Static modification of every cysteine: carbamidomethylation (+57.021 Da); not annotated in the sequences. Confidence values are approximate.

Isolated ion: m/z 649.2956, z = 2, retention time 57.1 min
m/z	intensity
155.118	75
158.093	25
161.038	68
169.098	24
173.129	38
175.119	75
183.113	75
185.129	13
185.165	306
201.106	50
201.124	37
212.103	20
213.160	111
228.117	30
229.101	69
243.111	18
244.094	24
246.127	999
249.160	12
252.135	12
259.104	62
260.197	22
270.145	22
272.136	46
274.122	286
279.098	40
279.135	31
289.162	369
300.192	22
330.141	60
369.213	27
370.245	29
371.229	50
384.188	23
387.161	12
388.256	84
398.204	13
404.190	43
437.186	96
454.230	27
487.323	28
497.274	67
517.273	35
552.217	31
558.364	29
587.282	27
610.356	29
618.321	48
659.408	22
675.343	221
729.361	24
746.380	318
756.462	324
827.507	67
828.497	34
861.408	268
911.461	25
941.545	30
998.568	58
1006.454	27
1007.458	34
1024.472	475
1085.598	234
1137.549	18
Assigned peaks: 175.12 (y1 +R) | 289.16 (y2 +N) | 404.19 (y3 +D) | 517.27 (y4 +L) | 618.32 (y5 +T) | 675.34 (y6 +G) | 746.38 (y7 +A) | 861.41 (y8 +D) | 1024.47 (y9 +Y) | 1137.55 (y10 +L) | 274.12 (b2 +CL) | 437.19 (b3 +Y) | 552.22 (b4 +D) | 158.09 (y1-NH3) | 272.14 (y2-NH3) | 387.16 (y3-NH3) | 1006.45 (y9-H2O) | 246.13 (a2) | 244.09 (int DAG) | 279.10 (int YD) | 1007.46 (y9-H2O iso1)
Shortlist: {"CLYDAGTLDNR": "high, 99%"}
PTMs: only the fixed ones | Formula: C53H84N16O20S | Calculated monoisotopic mass: 1296.5769 Da | Precursor error: -0.2 ppm | Share of listed intensity explained: 59% | Backbone bonds with an ion: 10 of 10 | Neutral mass: 1296.577 Da | Order not shown by the fragments: none

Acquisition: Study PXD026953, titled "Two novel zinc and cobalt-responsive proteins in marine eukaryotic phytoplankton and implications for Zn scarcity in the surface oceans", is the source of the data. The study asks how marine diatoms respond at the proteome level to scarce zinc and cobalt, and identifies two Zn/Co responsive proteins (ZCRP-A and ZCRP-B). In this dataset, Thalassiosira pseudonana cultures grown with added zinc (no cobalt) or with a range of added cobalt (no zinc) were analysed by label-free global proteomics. The sample: organism: Thalassiosira pseudonana; strain: CCMP1335; material: whole cells; treatment: cobalt added (no zinc); time: log phase; medium: EDTA-buffered trace metal seawater medium. Proteins were proteolysed with trypsin. Data were collected on Q Exactive.